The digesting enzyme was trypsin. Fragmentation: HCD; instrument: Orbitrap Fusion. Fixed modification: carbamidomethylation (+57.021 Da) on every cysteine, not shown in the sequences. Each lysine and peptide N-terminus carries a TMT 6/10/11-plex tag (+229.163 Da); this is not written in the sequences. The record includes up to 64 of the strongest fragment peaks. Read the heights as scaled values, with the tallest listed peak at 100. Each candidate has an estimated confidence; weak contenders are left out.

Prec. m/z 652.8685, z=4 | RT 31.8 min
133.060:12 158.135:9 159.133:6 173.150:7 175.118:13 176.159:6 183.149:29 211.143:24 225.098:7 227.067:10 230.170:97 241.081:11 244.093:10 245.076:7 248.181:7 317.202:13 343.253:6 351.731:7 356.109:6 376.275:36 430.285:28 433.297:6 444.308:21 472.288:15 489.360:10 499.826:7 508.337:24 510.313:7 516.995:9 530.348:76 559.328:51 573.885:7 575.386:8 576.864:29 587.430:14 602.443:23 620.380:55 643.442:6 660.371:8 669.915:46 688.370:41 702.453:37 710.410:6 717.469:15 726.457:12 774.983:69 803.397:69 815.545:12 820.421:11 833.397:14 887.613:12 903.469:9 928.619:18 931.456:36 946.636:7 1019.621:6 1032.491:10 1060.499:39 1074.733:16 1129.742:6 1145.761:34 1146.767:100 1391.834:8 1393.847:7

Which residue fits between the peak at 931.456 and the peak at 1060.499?
They sit 129.043 apart, and that matches glutamate (E) (residue mass 129.043).

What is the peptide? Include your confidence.
  SLEEDQEPIVSHQKPGK [99%]

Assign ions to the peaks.
ion	m/z
PI-CO internal	183.149
PI internal	211.143
SH internal	225.098
ED-H2O internal	227.067
whole tag	230.170
DQ internal	244.093
ED internal	245.076
b(1)	317.202
y(1)	376.275
b(2)	430.285
y(2)	433.297
y(4)²⁺	444.308
y(5)-NH3²⁺	499.826
y(5)²⁺	508.337
y(10)³⁺	516.995
y(3)	530.348
b(3)	559.328
y(6)²⁺	576.864
y(7)²⁺	620.380
a(4)	660.371
y(8)²⁺	669.915
b(4)	688.370
SHQK internal	710.410
y(9)²⁺	726.457
y(10)²⁺	774.983
b(5)	803.397
y(4)	887.613
b(6)	931.456
b(7)	1060.499

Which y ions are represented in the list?
y1, y2, y3, y4, y5, y6, y7, y8, y9 and y10.

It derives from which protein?
Elongin-A (ELOA, Q14241), residues 196 to 212.